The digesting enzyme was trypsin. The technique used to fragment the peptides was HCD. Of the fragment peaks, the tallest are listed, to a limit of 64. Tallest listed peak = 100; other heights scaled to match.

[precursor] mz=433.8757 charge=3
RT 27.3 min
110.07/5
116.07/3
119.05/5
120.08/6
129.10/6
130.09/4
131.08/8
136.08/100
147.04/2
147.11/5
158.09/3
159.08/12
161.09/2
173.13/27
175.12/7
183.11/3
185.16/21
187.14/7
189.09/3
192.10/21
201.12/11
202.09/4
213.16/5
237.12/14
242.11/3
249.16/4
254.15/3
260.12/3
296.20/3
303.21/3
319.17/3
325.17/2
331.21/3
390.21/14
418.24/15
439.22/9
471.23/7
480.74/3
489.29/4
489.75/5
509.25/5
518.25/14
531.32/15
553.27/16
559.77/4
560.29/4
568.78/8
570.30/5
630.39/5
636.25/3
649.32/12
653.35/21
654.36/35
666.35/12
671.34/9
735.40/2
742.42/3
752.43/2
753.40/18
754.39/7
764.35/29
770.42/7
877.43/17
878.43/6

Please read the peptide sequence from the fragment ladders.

With a charge of 3+, the precursor at m/z 433.8757 amounts to 1298.605 Da as a neutral molecule.

y series read C-terminus first; origin at water plus a proton (19.018):
y1 147.11: +128.09 = K
y2 303.21: +156.10 = R
y3 489.29: +186.08 = W
y4 649.32: +160.03 = C(+57.02)
y5 764.35: +115.03 = D
y6 877.43: +113.08 = L/I
Interval from the last y ion to the full peptide (MH+): 422.18 = a gap, not read here

From these steps alone: [422.18]LDC(+57.02)WRK. Each L may be isoleucine.

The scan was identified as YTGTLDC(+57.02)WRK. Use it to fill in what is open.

- YTGT: calculated 422.180, observed 422.18
Calculated mass 1298.608 Da; observed 1298.605 Da.

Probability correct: 99%
Annotation:
- 129.10: y1-H2O
- 130.09: y1-NH3
- 136.08: Y immonium
- 147.11: y1
- 237.12: a2
- 242.11: internal-TGT-H2O
- 260.12: internal-TGT
- 303.21: y2
- 325.17: y4^2
- 439.22: y6^2
- 480.74: y7-H2O^2
- 489.29: y3
- 489.75: y7^2
- 509.25: y8-H2O^2
- 518.25: y8^2
- 559.77: y9-H2O^2
- 568.78: y9^2
- 649.32: y4
- 764.35: y5
- 877.43: y6